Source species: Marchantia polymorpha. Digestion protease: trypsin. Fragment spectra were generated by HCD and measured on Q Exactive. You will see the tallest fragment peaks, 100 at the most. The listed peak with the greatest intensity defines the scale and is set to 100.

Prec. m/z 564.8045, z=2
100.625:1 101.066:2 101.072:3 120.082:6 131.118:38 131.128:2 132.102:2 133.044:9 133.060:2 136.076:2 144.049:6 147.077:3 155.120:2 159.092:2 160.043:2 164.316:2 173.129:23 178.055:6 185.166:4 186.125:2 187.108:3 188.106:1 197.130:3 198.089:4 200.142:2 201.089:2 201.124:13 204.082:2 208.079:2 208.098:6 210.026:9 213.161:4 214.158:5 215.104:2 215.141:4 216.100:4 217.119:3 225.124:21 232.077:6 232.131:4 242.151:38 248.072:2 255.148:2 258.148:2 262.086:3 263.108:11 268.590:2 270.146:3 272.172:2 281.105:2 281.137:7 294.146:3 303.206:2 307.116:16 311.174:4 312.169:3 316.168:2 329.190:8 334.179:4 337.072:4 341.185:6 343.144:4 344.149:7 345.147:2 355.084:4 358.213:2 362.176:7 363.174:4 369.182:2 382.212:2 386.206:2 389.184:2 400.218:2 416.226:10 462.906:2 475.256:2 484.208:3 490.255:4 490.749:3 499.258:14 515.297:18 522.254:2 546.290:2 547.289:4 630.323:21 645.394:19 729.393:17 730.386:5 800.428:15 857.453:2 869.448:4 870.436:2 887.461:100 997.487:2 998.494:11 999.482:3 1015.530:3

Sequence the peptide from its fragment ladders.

The precursor appears at m/z 564.8045 with charge 2+; its neutral mass is 1127.594 Da.

y ladder from the C-terminus, baseline water + proton = 19.018:
y2 272.172: +253.154 = a gap, perhaps P + R
y3 329.190: +57.018 = G
y4 416.226: +87.036 = S
y5 515.297: +99.071 = V
y6 630.323: +115.026 = D
y7 729.393: +99.070 = V
y9 887.461: +158.068 = a gap, perhaps A + S, or G + T
y10 1015.530: +128.069 = Q
Last y ion to MH+: 113.07 = L/I

From a start of one proton (1.007), the b ions read from the N-terminal end:
b2 242.151: +241.144 = a gap, perhaps L/I + Q
b4 400.218: +158.067 = a gap, perhaps A + S, or G + T
b(n) 800.428: +400.210 = a stretch of undetermined residues
b(n) 857.453: +57.025 = G
What is left from the last b ion to MH+ less water: 253.14 = a gap, perhaps P + R

Partial sequence: LQ[gap 158.067]VDVSG[gap 253.154]. Each L may be isoleucine.

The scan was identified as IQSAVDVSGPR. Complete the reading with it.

Gap 158.067 -> SA (158.069)
Gap 253.154 -> PR (253.154)
The whole peptide comes to 1127.593 Da, against 1127.594 measured.

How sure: 99%
Peak assignments:
ion	m/z
imm. Q	101.072
int VS	187.108
int QS-28	188.106
int QS-18	198.089
a2	214.158
int VD	215.104
int QS	216.100
b2-17	225.124
b2	242.151
y2-17	255.148
y5^2+	258.148
y2	272.172
b3-18	311.174
y3-17	312.169
y3	329.190
int VSGP	341.185
b4-18	382.212
int QSAV	386.206
b4	400.218
y4	416.226
y10-18^2+	499.258
y5	515.297
y6	630.323
y7	729.393
b8	800.428
b9	857.453
y9-18	869.448
y9-17	870.436
y9	887.461
y10-17	998.494
y10	1015.530